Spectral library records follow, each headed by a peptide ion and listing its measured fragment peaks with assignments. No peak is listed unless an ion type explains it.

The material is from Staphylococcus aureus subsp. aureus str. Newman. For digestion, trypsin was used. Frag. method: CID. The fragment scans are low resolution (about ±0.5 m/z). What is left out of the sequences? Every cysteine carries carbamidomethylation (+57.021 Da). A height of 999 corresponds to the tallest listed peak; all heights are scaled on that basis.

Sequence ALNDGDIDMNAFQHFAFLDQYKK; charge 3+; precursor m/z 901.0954
[1002.34, 999] y16++;[1144.89, 779] y19++;[1259.43, 771] y21++;[1058.84, 696] y17++;[1202.37, 622] y20++
[839.94, 459] y21+++;[879.26, 270] y14++;[1116.41, 269] y18++;[786.56, 188] y12++ or a8;[944.50, 162] y15++
[877.85, 152] y22+++;[1250.39, 138] y21-H2O++;[881.10, 112] b16++;[794.65, 64] y6;[941.64, 58] y7
[1012.69, 49] y8;[1159.76, 47] y9;[566.49, 45] y4;[414.23, 36] b4;[586.43, 34] b6
[699.40, 29] b7
Confidence: near certain, 99%

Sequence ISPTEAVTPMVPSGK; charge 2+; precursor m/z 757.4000
[657.42, 999] y13++;[816.53, 467] y8;[715.38, 454] y7;[1126.66, 396] b11;[388.26, 293] y4
[915.60, 208] y9;[648.41, 192] y13-H2O++;[748.18, 176] parent-H2O++;[986.61, 168] y10;[698.40, 138] b7
[599.38, 110] b6;[781.47, 105] b8-H2O;[700.93, 91] y14++;[680.50, 68] b7-H2O;[1115.72, 49] y11
[1108.57, 44] b11-H2O;[581.44, 41] b6-H2O;[528.30, 40] b5;[1027.55, 31] b10;[487.32, 29] y5
[1313.85, 27] y13;[399.31, 25] b4;[670.40, 21] a7
Confidence: near certain, 99%

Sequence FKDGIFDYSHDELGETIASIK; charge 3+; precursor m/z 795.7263
[1055.80, 999] y19++;[913.29, 403] y16++;[998.32, 270] y18++;[782.19, 212] y14++;[784.43, 193] b13++
[818.58, 170] y8;[1046.85, 164] y19-H2O++;[728.09, 152] b12++;[931.74, 117] y9;[561.47, 89] b5
[1175.86, 87] y11;[1060.69, 65] y10;[932.83, 64] y9 M+1;[632.55, 53] y6;[1061.73, 42] y10 M+1
[708.60, 40] b6
Confidence: near certain, 99%

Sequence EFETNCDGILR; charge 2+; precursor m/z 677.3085
[948.44, 999] y8;[847.49, 848] y7;[733.42, 801] y6;[288.16, 429] y2;[573.42, 395] y5
[458.34, 327] y4;[1077.57, 292] y9;[489.24, 260] b4-H2O;[1048.41, 222] b9-H2O;[668.16, 211] parent-H2O++
[763.40, 210] b6-H2O;[474.67, 207] y8++;[539.27, 193] y9++;[388.16, 154] b3-H2O;[259.18, 137] b2-H2O
[935.35, 135] b8-H2O;[1161.57, 131] b10-H2O;[401.28, 104] y3;[621.27, 85] b5;[931.52, 81] y8-NH3
[406.15, 76] b3;[1049.58, 73] b9-H2O M+1;[1179.50, 67] b10;[507.27, 55] b4;[781.36, 51] b6
[249.22, 49] a2;[1059.51, 42] y9-H2O;[715.41, 41] y6-H2O
Confidence: near certain, 99%